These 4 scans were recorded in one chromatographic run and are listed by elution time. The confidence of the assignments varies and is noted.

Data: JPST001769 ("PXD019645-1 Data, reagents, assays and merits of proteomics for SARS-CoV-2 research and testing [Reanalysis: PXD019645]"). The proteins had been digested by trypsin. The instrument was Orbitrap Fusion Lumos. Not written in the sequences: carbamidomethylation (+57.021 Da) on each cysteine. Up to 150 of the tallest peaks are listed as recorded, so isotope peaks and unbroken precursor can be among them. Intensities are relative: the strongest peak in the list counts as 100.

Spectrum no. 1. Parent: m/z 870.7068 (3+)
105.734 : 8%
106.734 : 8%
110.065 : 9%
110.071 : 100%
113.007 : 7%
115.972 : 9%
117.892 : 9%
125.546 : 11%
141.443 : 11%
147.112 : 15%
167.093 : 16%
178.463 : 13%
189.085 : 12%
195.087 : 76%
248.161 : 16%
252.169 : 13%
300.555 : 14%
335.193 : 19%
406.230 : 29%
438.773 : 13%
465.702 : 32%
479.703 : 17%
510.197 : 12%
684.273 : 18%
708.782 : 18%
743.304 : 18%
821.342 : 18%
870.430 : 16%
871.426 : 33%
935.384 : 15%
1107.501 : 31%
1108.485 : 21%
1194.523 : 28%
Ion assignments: 147.112 y1 +K, 248.161 y2 +T, 335.193 y3 +S, 406.230 y4 +A, 1107.501 y11, 1194.523 y12 +S, 195.087 b2 +HG, 821.342 b8, 479.703 b9^2 +H, 708.782 b14^2, 743.304 b15-H2O^2, 167.093 a2, 189.085 int. ST, 110.071 immonium H
Ranked matches:
1) HGPSSSHMHNTGADSPSCSNGVASTK (very likely, 90%)

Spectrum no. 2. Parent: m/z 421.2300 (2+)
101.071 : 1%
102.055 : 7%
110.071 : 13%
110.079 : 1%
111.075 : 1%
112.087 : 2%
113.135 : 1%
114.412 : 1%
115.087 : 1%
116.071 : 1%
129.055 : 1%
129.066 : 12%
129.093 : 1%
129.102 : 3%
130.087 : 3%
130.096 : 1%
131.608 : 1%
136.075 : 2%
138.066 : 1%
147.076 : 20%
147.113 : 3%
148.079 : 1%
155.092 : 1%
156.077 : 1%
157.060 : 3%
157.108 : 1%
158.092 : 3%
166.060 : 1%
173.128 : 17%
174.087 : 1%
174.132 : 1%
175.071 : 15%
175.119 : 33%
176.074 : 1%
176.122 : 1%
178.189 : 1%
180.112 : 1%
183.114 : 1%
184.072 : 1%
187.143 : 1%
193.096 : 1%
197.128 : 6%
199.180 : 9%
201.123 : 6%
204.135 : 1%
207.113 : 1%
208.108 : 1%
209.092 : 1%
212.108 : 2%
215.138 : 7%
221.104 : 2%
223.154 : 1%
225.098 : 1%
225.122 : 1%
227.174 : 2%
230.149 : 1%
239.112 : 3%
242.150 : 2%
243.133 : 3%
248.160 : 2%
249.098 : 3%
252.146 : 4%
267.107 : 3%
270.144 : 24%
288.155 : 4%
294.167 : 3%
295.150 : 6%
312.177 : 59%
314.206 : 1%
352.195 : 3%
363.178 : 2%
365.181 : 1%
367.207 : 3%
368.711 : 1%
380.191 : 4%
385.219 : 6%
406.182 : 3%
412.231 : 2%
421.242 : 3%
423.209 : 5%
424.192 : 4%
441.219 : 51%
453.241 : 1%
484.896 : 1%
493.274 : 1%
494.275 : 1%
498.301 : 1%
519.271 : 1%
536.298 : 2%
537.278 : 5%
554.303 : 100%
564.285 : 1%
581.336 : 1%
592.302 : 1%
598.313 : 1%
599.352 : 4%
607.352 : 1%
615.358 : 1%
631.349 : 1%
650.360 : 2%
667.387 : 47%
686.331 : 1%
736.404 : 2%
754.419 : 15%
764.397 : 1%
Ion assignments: 175.119 y1 +R, 312.177 y2 +H, 441.219 y3 +E, 554.303 y4 +L, 667.387 y5 +L, 754.419 y6 +S, 175.071 b2 +SS, 288.155 b3 +L, 157.108 y1-H2O, 158.092 y1-NH3, 294.167 y2-H2O, 295.150 y2-NH3, 423.209 y3-H2O, 424.192 y3-NH3, 536.298 y4-H2O, 537.278 y4-NH3, 650.360 y5-NH3, 736.404 y6-H2O, 368.711 y6-H2O^2, 157.060 b2-H2O, 270.144 b3-H2O, 147.076 a2, 173.128 int. SL-CO, 183.114 int. SL-H2O, 199.180 int. LL-CO, 201.123 int. SL, 215.138 int. LE-CO, 225.122 int. LE-H2O, 227.174 int. LL, 239.112 int. EH-CO, 243.133 int. LE, 249.098 int. EH-H2O, 267.107 int. EH, 314.206 int. SLL, 380.191 int. LEH, 493.274 int. LLEH, 102.055 immonium E, 110.071 immonium H, 112.087 immonium R-NH3, 111.075 immonium H isotope, 148.079 a2 isotope, 174.132 int. SL-CO isotope, 176.074 b2 isotope, 176.122 y1 isotope
Ranked matches:
1) SSLLEHR (very likely, 90%)
2) SSLIEHR (long shot, 5%)
The sequence fits with Ile and with Leu.

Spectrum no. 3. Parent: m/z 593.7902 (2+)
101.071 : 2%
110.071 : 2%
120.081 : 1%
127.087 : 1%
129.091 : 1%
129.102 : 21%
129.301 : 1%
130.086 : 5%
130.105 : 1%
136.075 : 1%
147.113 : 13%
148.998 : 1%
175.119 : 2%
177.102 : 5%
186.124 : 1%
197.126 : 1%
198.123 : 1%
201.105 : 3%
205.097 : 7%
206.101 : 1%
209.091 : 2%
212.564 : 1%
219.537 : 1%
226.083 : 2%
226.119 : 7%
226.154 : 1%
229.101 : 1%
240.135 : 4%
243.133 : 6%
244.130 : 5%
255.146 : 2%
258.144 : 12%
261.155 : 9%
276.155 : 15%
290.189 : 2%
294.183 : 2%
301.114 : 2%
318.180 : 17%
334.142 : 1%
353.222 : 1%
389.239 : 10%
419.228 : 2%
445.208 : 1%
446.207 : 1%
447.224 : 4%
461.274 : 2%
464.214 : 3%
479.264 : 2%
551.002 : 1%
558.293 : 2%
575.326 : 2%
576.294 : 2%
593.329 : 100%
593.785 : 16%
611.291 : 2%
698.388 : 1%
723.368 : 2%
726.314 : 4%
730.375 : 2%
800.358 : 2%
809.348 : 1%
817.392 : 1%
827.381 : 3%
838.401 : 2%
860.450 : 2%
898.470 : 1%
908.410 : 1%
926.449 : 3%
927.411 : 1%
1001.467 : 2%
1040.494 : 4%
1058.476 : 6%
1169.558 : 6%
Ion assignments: 147.113 y1 +K, 261.155 y2 +N, 461.274 y4 +TV, 576.294 y5 +D, 723.368 y6 +F, 838.401 y7 +D, 1001.467 y8 +Y, 1058.476 y9 +G, 186.124 b2 +KG, 464.214 b4 +YD, 611.291 b5 +F, 726.314 b6 +D, 129.102 y1-H2O, 130.086 y1-NH3, 244.130 y2-NH3, 558.293 y5-H2O, 446.207 b4-H2O, 809.348 b7-H2O, 908.410 b8-H2O, 120.081 immonium F, 136.075 immonium Y, 130.105 y1-H2O isotope
Ranked matches:
1) KGYDFDTVNK (near certain, 99%)

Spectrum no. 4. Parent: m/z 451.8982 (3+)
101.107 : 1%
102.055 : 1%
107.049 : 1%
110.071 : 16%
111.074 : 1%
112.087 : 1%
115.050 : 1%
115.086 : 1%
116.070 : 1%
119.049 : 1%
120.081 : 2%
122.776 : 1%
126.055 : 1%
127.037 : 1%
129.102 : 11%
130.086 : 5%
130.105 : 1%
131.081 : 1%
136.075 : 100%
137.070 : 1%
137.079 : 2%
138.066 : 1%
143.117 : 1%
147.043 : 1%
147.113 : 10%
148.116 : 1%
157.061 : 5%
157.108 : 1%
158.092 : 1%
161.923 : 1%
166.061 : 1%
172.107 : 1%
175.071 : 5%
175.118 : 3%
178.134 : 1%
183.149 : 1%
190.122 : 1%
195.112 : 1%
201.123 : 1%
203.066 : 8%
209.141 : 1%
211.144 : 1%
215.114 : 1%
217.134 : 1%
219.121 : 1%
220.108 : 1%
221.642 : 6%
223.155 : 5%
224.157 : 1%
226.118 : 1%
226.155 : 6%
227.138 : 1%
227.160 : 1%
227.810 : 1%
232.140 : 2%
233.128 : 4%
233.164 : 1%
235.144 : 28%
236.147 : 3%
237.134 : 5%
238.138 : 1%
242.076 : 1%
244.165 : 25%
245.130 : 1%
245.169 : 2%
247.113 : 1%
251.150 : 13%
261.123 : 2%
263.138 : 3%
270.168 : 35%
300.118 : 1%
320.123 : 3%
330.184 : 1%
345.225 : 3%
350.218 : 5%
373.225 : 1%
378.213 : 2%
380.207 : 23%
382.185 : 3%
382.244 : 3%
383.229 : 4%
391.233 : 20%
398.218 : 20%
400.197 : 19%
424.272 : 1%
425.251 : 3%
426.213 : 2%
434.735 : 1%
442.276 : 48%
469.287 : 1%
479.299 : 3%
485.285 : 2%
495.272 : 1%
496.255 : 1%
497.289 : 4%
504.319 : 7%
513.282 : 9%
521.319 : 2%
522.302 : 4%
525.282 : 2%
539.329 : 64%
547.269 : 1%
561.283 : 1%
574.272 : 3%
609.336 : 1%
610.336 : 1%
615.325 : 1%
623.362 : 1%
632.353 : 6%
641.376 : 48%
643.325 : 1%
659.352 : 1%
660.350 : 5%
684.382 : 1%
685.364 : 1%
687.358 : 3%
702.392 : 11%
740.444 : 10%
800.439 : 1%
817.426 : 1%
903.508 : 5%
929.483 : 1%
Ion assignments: 147.113 y1 +K, 131.081 y2^2 +N, 659.352 b6, 817.426 b8 +AS, 129.102 y1-H2O, 130.086 y1-NH3, 101.107 immonium K, 102.055 immonium E, 120.081 immonium F, 130.105 y1-H2O isotope, 148.116 y1 isotope
Ranked matches:
1) NNAFIVASFENK (toss-up, 40%)
Further peaks fit a co-eluting peptide: YVHLFPK [z=2] - 244.165 y2, 263.138 b2, 391.233 y3, 400.197 b3, 504.319 y4, 513.282 b4, 641.376 y5, 660.350 b5, 740.444 y6